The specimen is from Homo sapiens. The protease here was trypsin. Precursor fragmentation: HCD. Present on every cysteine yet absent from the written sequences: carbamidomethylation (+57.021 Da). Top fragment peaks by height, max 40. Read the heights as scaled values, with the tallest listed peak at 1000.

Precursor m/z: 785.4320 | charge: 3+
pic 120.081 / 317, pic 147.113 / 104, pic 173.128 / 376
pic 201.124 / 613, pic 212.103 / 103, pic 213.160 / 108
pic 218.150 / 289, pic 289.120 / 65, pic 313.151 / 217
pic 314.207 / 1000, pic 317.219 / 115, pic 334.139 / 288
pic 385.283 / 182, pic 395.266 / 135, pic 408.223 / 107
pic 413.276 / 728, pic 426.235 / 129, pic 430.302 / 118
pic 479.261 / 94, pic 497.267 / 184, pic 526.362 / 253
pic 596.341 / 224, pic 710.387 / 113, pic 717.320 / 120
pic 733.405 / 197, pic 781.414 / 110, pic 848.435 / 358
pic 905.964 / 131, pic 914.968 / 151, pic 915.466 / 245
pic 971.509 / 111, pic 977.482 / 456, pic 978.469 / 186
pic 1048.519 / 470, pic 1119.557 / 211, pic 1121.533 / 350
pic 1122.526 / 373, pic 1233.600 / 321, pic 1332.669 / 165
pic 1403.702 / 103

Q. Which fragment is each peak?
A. 314.207: b3 | 413.276: b4 | 201.124: b2 | 1048.519: y10 | 977.482: y9 | 173.128: a2 | 848.435: y8 | 1233.600: y12 | 218.150: y2 | 526.362: b5 | 915.466: y18++ M+1 | 596.341: PNTLAV internal | 313.151: PNT internal | 1119.557: y11 | 733.405: y7 | 385.283: a4 | 1332.669: y13 | 914.968: y18++ | 395.266: b4-H2O | 905.964: y18-H2O++ | 426.235: IPNT internal | 430.302: y4 | 317.219: y3 | 971.509: y19++ | 213.160: LV internal | 147.113: y1 | 212.103: PN internal | 1403.702: y14

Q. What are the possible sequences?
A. SLLVIPNTLAVNAAQ[Deamidated]DSTDLVAK
How sure: 99%

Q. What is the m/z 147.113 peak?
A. m/z 147.113, ion y1, the last residue (K), charge 1+.

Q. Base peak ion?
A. Ion: b3. m/z: 314.207. Corresponds to the first 3 residues (SLL), charge 1+.

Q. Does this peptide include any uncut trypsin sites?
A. No missed cleavages.

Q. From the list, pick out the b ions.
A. b2, b3, b4 and b5.